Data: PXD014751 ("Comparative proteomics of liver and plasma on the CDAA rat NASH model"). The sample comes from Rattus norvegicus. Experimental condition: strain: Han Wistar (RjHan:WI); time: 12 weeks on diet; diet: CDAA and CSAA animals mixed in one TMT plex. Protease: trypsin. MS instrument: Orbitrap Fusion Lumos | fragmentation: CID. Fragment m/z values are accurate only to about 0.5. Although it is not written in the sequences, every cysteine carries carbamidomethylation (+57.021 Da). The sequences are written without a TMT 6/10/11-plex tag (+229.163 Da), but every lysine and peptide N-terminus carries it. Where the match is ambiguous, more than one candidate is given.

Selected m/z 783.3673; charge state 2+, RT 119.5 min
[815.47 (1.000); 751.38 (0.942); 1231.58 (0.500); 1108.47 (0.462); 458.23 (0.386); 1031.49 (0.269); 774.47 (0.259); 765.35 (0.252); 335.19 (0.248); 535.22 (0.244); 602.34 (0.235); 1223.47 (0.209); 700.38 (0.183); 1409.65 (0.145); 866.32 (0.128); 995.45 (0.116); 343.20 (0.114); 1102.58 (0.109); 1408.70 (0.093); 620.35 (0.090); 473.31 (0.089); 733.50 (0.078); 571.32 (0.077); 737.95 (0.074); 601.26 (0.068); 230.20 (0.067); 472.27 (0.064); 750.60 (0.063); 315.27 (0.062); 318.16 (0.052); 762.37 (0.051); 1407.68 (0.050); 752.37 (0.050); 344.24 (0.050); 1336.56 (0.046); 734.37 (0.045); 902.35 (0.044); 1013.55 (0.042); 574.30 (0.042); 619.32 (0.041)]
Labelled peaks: 335.19: y2 +CR; 535.22: y4 +AE; 751.38: y6 +SE; 866.32: y7 +D; 995.45: y8 +E; 1108.47: y9 +I; 1223.47: y10 +D; 343.20: b1 +L; 458.23: b2 +D; 571.32: b3 +I; 700.38: b4 +E; 815.47: b5 +D; 902.35: b6 +S; 1031.49: b7 +E; 1102.58: b8 +A; 1231.58: b9 +E; 318.16: y2-NH3; 1013.55: b7-H2O; 315.27: a1; 774.47: p-H2O(2+); 752.37: y6 isotope
Best match: LDIEDSEAECR
Reliability: 0.99
Formula: C60[13C]4H105N16[15N]O26S | Precursor mass error: -2.6 ppm | Bonds covered: 9 of 10 | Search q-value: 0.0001 | Protein: Microtubule-actin cross-linking factor 1 (Macf1, D3ZHV2) | Species: Rattus norvegicus | Measured neutral mass: 1564.720 Da